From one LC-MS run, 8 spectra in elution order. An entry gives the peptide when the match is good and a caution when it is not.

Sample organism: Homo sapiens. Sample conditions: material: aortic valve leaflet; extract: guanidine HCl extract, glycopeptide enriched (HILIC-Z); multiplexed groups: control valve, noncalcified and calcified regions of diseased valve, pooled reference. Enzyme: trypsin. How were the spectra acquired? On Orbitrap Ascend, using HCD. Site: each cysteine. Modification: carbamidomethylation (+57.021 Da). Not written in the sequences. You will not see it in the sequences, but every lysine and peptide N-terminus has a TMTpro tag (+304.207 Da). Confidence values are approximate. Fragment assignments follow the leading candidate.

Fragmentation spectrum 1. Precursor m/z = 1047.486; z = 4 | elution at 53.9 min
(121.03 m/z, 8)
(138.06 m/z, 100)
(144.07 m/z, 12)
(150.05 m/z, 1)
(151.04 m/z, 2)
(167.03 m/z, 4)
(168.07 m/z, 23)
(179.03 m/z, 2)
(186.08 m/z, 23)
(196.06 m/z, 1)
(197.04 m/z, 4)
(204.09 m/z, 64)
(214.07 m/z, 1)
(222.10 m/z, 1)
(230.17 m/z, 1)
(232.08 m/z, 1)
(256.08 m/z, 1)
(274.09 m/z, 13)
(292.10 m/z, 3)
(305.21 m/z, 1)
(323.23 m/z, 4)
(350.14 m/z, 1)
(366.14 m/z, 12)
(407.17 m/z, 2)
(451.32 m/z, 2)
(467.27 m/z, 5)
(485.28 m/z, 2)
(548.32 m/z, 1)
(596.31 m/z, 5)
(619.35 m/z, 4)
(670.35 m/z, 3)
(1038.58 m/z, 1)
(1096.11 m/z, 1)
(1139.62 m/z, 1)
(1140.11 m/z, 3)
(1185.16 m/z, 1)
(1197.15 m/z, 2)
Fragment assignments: no ion series assigned
Suggested sequence: no reliable match
Neutral mass: 4185.915 Da

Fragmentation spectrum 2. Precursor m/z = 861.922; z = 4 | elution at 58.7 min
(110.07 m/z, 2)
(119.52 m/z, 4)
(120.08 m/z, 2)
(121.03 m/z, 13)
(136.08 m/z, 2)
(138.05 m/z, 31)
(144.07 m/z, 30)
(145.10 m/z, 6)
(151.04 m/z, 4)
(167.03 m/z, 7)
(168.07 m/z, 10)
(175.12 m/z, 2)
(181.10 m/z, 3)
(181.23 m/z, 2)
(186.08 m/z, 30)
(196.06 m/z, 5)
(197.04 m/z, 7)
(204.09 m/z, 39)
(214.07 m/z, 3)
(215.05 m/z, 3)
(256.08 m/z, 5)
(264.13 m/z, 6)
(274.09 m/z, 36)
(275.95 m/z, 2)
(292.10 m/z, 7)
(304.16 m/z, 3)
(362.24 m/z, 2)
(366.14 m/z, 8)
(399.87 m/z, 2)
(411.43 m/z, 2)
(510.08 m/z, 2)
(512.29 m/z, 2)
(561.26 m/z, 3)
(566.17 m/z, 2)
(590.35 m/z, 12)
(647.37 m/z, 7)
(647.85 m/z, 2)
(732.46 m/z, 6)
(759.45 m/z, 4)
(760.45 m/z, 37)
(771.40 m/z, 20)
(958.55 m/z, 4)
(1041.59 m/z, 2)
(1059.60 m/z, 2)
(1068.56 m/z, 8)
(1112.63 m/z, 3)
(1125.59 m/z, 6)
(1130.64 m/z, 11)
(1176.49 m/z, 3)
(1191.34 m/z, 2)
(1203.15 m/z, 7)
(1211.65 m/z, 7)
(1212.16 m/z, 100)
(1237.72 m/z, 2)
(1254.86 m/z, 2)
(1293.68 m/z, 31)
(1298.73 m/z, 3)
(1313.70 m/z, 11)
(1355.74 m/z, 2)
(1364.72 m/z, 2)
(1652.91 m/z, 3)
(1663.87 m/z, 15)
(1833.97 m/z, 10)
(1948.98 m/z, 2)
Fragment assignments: y1+ +R at 175.12, y2+ +E at 304.16, y4+ +QE at 561.26, y6+ +PI at 771.40, y9+ +PSL at 1068.56, y10+ +G at 1125.59, y12+ +PA at 1293.68, y13+ +A at 1364.72, y16+ +PTT at 1663.87, y18+ +GL at 1833.97, y19+ +D at 1948.98, b1+ +G at 362.24, b3+ +LD at 590.35, b4+ +G at 647.37, b5+ +L at 760.45, b7+ +PT at 958.55, b8+ +T at 1059.60, b9+ +A at 1130.64, b11+ +PA at 1298.73, b12+ +G at 1355.74, b15+ +PSL at 1652.91, b8-H2O+ at 1041.59, b9-H2O+ at 1112.63, a5+ at 732.46, HexNAc fragment at 138.05, HexNAc fragment at 144.07, HexNAc-2H2O at 168.07, HexNAc-H2O at 186.08, HexNAc at 204.09, NeuAc-H2O at 274.09, NeuAc at 292.10, HexHexNAc at 366.14, Y0++ at 1212.16, Y1++ at 1313.70
Suggested sequence: GLDGLPTTAPAGPSLPIQEER, carrying O-linked sugar of composition HexNAc2Hex2NeuAc1 (+1021.360 Da) at an undetermined site [90%]
Neutral mass: 3443.659 Da

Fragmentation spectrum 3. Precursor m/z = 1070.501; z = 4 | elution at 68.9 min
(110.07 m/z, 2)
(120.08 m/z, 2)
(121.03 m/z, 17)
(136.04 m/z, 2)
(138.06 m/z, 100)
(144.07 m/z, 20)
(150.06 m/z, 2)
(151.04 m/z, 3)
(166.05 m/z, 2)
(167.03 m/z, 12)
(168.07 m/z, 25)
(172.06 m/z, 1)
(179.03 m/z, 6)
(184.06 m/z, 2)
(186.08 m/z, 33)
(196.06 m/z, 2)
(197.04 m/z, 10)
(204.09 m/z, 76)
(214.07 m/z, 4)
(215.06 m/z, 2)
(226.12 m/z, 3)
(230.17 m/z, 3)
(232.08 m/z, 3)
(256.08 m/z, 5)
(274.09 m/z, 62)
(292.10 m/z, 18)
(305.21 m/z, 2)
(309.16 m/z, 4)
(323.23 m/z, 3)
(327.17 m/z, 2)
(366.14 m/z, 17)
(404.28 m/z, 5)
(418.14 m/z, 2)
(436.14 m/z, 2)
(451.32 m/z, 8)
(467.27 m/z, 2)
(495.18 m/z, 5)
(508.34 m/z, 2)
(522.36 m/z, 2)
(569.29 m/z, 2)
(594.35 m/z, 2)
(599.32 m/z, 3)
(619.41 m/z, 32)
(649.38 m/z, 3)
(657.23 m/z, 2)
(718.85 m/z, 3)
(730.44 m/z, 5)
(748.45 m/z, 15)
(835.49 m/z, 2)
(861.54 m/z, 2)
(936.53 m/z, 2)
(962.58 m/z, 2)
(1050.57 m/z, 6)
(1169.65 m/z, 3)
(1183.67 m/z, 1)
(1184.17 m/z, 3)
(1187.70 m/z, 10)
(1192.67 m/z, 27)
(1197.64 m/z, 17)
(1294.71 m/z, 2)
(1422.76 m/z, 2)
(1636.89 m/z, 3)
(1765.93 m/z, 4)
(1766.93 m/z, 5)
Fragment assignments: y1+ +K at 451.32, y2+ +A at 522.36, y3+ +P at 619.41, y5+ +IE at 861.54, y6+ +T at 962.58, y8+ +PQ at 1187.70, y8++ at 594.35, b1+ +V at 404.28, b4+ +SGT at 649.38, b5+ +V at 748.45, b6+ +S at 835.49, b7+ +T at 936.53, b8+ +N at 1050.57, b9+ +F at 1197.64, b10+ +P at 1294.71, b11+ +Q at 1422.76, b13+ +TI at 1636.89, b14+ +E at 1765.93, b5-H2O+ at 730.44, a9+ at 1169.65, HexNAc fragment at 138.06, HexNAc fragment at 144.07, HexNAc-2H2O at 168.07, HexNAc-H2O at 186.08, HexNAc at 204.09, NeuAc-H2O at 274.09, NeuAc at 292.10, HexHexNAc at 366.14, HexHexNAcNeuAc at 657.23, Y0++ at 1192.67, int. PQ at 226.12, int. PQT-H2O at 309.16, int. PQT at 327.17, int. PQTIE at 569.29, immonium F at 120.08, tag ion at 305.21, b14+ M+1 at 1766.93
Suggested sequence: VSGTVSTNFPQTIEPAK + O-linked sugar of composition HexNAc2Hex2NeuAc4 (+1894.646 Da) (site open) [90%]
Neutral mass: 4277.975 Da

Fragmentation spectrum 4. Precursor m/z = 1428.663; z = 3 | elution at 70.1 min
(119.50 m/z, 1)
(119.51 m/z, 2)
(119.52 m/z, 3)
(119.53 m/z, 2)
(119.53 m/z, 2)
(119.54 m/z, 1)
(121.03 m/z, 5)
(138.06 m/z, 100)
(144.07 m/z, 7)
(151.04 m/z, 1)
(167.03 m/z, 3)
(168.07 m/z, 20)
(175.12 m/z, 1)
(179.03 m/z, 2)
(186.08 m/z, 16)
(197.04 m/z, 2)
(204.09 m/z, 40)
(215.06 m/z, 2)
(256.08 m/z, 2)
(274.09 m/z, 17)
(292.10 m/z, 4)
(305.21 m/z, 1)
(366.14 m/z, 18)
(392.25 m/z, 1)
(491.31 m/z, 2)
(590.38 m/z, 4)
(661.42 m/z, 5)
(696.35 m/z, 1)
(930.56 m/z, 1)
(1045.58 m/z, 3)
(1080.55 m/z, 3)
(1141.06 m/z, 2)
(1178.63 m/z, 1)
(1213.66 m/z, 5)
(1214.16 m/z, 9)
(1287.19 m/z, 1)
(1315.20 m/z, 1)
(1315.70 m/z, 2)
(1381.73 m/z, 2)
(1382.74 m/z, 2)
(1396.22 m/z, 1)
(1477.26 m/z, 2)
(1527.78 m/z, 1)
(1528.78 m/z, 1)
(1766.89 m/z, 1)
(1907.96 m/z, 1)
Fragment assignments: y1+ +R at 175.12, b1+ +S at 392.25, b2+ +V at 491.31, b3+ +V at 590.38, b4+ +A at 661.42, b7+ +PAT at 930.56, b8+ +D at 1045.58, HexNAc fragment at 138.06, HexNAc fragment at 144.07, HexNAc-2H2O at 168.07, HexNAc-H2O at 186.08, HexNAc at 204.09, HexHexNAc at 366.14, Y1++ at 1213.66, Y2++ at 1315.20, Y3++ at 1396.22, Y4++ at 1477.26, tag ion at 305.21, Y1++ M+1 at 1214.16, Y2++ M+1 at 1315.70
Suggested sequence: SVVAPATDGGLNLTSTFLR with an N-glycan of about 2061 Da, composition not settled [90%]
Neutral mass: 4282.967 Da

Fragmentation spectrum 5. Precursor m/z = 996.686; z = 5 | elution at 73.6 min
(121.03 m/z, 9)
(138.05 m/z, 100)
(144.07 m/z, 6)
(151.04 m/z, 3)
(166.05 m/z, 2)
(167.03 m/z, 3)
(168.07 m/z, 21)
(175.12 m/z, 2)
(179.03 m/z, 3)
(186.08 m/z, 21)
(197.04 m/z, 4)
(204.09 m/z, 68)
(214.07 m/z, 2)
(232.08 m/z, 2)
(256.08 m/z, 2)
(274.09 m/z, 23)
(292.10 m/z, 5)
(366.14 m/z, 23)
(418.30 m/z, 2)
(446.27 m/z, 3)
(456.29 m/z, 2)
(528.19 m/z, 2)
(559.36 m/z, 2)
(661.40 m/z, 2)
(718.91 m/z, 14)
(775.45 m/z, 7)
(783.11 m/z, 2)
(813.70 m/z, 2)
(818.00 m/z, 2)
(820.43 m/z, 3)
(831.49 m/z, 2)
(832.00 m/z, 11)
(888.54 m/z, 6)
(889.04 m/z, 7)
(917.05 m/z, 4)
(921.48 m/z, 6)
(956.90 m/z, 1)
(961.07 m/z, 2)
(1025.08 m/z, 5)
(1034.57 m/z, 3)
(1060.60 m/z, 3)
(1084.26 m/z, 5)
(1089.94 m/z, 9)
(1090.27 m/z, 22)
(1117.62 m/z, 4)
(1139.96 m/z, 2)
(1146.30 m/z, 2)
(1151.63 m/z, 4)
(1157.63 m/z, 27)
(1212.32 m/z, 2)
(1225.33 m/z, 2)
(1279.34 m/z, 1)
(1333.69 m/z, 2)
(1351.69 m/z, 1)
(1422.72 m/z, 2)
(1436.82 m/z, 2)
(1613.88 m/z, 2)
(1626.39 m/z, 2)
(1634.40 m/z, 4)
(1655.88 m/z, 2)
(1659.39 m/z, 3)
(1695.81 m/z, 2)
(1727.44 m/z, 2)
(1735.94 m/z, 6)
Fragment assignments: y1+ +R at 175.12, y4+ +TGL at 446.27, y5+ +L at 559.36, y7+ +CT at 820.43, y8+ +T at 921.48, y9+ +L at 1034.57, b1+ +L at 418.30, b5++ at 456.29, b9++ at 661.40, b10+ +D at 1436.82, b10++ at 718.91, b11++ +L at 775.45, b12++ +L at 832.00, b13++ +L at 888.54, b14++ +G at 917.05, b16++ +SE at 1025.08, b17++ +A at 1060.60, b18++ +N at 1117.62, b19+++ +L at 783.11, HexNAc fragment at 138.05, HexNAc fragment at 144.07, HexNAc-2H2O at 168.07, HexNAc-H2O at 186.08, HexNAc at 204.09, NeuAc-H2O at 274.09, NeuAc at 292.10, HexHexNAc at 366.14, Hex2HexNAc at 528.19, Y0+++ at 1089.94, Y1+++ at 1157.63, Y2+++ at 1225.33, Y3+++ at 1279.34, Y0++ at 1634.40, Y1++ at 1735.94, b13++ M+1 at 889.04, Y0+++ M+1 at 1090.27
Suggested sequence: LSLHRPALEDLLLGSEAN(+1710.60)LTCTLTGLR at M+1 [90%]
Matched intensity: 86%; Backbone bonds with an ion: 16 of 26; Neutral mass: 4978.394 Da (M+1 peak)

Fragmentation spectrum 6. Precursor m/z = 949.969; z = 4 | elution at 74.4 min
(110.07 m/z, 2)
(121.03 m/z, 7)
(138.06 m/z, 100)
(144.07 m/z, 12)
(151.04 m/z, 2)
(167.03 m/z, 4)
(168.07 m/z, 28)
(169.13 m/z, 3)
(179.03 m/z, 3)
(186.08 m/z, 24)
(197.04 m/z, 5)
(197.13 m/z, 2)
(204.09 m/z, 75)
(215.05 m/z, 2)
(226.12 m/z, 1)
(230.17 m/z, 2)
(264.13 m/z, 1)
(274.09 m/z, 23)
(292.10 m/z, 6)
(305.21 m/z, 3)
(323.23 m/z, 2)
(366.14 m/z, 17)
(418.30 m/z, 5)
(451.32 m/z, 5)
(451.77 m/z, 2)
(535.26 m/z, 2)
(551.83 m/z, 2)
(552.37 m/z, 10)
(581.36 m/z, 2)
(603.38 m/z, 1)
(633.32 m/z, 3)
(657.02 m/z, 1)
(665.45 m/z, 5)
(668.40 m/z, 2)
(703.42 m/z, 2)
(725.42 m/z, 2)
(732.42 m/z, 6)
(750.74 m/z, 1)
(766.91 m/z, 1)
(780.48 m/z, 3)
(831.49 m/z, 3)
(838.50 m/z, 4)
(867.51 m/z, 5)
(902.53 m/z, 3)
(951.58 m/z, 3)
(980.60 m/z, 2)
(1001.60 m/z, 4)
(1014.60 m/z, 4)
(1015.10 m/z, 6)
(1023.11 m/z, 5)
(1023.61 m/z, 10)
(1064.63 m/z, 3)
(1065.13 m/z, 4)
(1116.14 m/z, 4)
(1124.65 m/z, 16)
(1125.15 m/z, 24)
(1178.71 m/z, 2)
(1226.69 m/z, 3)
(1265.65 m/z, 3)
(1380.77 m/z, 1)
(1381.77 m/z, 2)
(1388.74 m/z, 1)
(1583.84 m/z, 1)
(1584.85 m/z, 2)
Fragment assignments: y1+ +K at 451.32, y2+ +T at 552.37, y3+ +I at 665.45, y4+ +D at 780.48, y5+ +S at 867.51, y6+ +L at 980.60, b1+ +I at 418.30, b2+ +Y at 581.36, b3+ +S at 668.40, b4+ +G at 725.42, b5+ +I at 838.50, b6+ +L at 951.58, b8+ +NL at 1178.71, b10+ +SD at 1380.77, HexNAc fragment at 138.06, HexNAc fragment at 144.07, HexNAc-2H2O at 168.07, HexNAc-H2O at 186.08, HexNAc at 204.09, NeuAc-H2O at 274.09, NeuAc at 292.10, HexHexNAc at 366.14, Y0++ at 1023.11, Y1++ at 1124.65, tag ion at 305.21, Y0++ M+1 at 1023.61, Y1++ M+1 at 1125.15, b10+ M+1 at 1381.77
Suggested sequence: IYSGILN(+1751.62)LSDITK [90%]
Matched intensity: 80%; Backbone bonds with an ion: 12 of 12; Neutral mass: 3795.847 Da

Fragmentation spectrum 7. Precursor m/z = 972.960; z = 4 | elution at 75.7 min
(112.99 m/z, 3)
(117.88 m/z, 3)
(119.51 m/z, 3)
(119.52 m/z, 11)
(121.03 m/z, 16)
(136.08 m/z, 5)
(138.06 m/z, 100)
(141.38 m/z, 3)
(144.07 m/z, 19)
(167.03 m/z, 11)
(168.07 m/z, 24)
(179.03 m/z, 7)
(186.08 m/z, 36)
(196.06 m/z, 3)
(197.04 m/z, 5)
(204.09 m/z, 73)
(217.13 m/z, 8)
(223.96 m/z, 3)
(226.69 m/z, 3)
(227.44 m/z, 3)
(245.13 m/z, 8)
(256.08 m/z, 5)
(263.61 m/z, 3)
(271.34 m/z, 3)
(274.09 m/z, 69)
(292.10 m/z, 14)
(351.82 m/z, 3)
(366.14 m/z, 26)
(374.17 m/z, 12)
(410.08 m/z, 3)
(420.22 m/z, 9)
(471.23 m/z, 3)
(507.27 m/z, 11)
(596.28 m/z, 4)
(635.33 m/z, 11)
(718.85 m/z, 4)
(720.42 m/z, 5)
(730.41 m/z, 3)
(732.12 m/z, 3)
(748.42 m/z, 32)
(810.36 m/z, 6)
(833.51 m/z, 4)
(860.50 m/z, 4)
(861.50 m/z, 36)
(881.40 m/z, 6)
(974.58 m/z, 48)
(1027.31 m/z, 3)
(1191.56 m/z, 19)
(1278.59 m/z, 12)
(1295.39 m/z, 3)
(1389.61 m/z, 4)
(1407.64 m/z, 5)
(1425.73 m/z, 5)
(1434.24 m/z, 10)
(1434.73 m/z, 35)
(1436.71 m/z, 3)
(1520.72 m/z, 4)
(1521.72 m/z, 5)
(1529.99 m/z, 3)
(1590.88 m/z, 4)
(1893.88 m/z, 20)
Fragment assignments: y4+ at 420.22, y8+ at 810.36, y9+ +A at 881.40, y12+ +PNV at 1191.56, y12++ at 596.28, y13+ +S at 1278.59, y14+ +E at 1407.64, y15+ +L at 1520.72, y18+ +PFE at 1893.88, b2+ +SD at 507.27, b3+ +Q at 635.33, b4+ +L at 748.42, b5+ +I at 861.50, b6+ +L at 974.58, y14-H2O+ at 1389.61, b4-H2O+ at 730.41, a4+ at 720.42, a5+ at 833.51, HexNAc fragment at 138.06, HexNAc fragment at 144.07, HexNAc-2H2O at 168.07, HexNAc-H2O at 186.08, HexNAc at 204.09, NeuAc-H2O at 274.09, NeuAc at 292.10, HexHexNAc at 366.14, Y0++ at 1434.24, int. PF-CO at 217.13, int. PF at 245.13, int. PFE at 374.17, y15+ M+1 at 1521.72
Suggested sequence: SDQLILPFELESPNVATSSDSGTR with O-linked sugar of composition HexNAc2Hex2NeuAc1 (+1021.360 Da) (unlocalised) [90%]
Neutral mass: 3887.811 Da

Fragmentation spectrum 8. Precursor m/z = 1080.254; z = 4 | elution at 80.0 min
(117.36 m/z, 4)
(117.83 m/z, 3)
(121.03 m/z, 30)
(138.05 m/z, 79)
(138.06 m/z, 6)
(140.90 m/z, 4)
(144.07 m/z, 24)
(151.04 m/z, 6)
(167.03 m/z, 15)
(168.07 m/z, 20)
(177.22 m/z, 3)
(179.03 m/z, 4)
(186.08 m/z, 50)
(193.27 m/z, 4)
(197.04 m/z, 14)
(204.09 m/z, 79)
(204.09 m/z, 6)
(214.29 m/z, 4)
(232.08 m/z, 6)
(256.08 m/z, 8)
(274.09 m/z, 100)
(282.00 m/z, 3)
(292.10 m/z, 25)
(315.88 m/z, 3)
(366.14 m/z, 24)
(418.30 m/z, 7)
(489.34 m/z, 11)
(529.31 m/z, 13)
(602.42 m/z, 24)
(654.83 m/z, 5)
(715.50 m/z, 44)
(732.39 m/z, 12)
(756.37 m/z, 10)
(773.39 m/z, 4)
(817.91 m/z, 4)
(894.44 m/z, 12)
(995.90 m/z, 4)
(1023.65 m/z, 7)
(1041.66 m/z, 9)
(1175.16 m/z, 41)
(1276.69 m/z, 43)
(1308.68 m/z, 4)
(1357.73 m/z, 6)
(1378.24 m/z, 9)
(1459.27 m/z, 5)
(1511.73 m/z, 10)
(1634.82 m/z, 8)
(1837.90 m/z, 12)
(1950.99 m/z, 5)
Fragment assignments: no ion series assigned
Suggested sequence: not identified
Neutral mass: 4316.987 Da